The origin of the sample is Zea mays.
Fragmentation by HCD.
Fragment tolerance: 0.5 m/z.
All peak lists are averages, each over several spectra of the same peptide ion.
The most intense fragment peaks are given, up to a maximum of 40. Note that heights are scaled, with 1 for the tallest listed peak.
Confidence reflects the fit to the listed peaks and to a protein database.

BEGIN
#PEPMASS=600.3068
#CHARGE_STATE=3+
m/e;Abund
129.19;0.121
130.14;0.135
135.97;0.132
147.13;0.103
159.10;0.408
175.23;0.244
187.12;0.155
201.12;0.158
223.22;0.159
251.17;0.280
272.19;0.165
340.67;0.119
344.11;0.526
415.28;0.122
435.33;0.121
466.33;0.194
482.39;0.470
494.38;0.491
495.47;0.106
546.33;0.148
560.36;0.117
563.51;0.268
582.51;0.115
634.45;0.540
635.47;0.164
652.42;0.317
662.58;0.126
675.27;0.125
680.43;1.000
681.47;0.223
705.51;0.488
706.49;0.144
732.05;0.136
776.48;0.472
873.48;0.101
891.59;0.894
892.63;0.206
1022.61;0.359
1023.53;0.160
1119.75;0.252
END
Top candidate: HLSGVWPMDAAAQFIR (0.99)
Explained intensity: 73%; Cleavages seen: 11 of 15; Stretches of unproven order: H1-L2, S3-V5, F14-I15
Explained peaks: 159.10 imm(W), 175.23 y(1), 223.22 a(2), 251.17 b(2), 340.67 b(6) 2+, 435.33 y(3), 466.33 a(5), 494.38 b(5), 495.47 b(5) isotope, 546.33 y(4)-NH3, 560.36 y(10) 2+, 563.51 y(4), 634.45 y(5), 635.47 y(5) isotope, 652.42 a(6), 680.43 b(6), 681.47 b(6) isotope, 705.51 y(6), 706.49 y(6) isotope, 776.48 y(7), 891.59 y(8), 892.63 y(8) isotope, 1022.61 y(9), 1119.75 y(10)